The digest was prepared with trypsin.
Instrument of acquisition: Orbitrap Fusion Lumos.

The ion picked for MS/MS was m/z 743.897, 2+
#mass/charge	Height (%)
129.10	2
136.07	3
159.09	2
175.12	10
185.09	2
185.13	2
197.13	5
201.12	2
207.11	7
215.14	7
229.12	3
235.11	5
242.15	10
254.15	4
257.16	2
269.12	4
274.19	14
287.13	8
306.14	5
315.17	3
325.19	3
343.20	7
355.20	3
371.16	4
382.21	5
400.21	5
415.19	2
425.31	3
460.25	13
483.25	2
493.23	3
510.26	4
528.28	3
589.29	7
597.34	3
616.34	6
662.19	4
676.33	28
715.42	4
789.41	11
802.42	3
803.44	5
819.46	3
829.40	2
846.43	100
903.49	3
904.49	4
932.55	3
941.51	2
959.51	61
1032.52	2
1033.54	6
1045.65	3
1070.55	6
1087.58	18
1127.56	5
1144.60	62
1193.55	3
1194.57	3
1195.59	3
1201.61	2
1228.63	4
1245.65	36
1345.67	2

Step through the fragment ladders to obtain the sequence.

Converting the precursor at m/z 743.897 (2+) to neutral mass gives 1485.779 Da.

The y ladder begins at 19.018 (water plus a proton) and is read from the C-terminus:
y1 175.12: +156.10 = R
y2 274.19: +99.07 = V
y? 460.25: +186.06 = possibly W, or A + D, or E + G
y? 589.29: +129.04 = E
y? 676.33: +87.04 = S
y? 789.41: +113.08 = L/I
y? 846.43: +57.02 = G
y? 959.51: +113.08 = L/I
y? 1087.58: +128.07 = Q
y? 1144.60: +57.02 = G
y? 1245.65: +101.05 = T
The whole peptide (MH+) lies 241.14 above the last y ion, matching possibly L/I + Q

We read the b series from the N-terminus, starting from a proton (1.007):
b? 242.15: +241.14 = possibly L/I + Q
b? 343.20: +101.05 = T
b? 400.21: +57.01 = G
b? 528.28: +128.07 = Q

Reading, N- to C-terminus: {241.14}TGQLGLSE{186.06}VR (unresolved stretches are given as masses). L stands for leucine or isoleucine, which have the same mass.

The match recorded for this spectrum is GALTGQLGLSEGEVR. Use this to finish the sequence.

GAL accounts for the 241.14 gap (calc. 241.143).
GE accounts for the 186.06 gap (calc. 186.064).
Peptide mass: 1485.779 Da (calculated).

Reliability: 99%
Peak assignments: {"y8": 846.43, "y11": 1144.60, "y9": 959.51, "y12": 1245.65, "y6": 676.33, "y10": 1087.58, "y2": 274.19, "y4": 460.25, "y7": 789.41, "y1": 175.12, "b3": 242.15, "int TGQ": 287.13, "y5": 589.29, "int LT": 215.14, "b4": 343.20, "y10-NH3": 1070.55, "y11-NH3": 1127.56, "int LT-H2O": 197.13, "b5": 400.21, "b5-H2O": 382.21, "b6-H2O": 510.26, "int TGQ-H2O": 269.12, "b4-H2O": 325.19, "b13-H2O": 1195.59, "b6": 528.28, "int EV": 229.12, "y8-NH3": 829.40, "y9-H2O": 941.51, "int LS": 201.12, "int AL": 185.13, "y2-NH3": 257.16}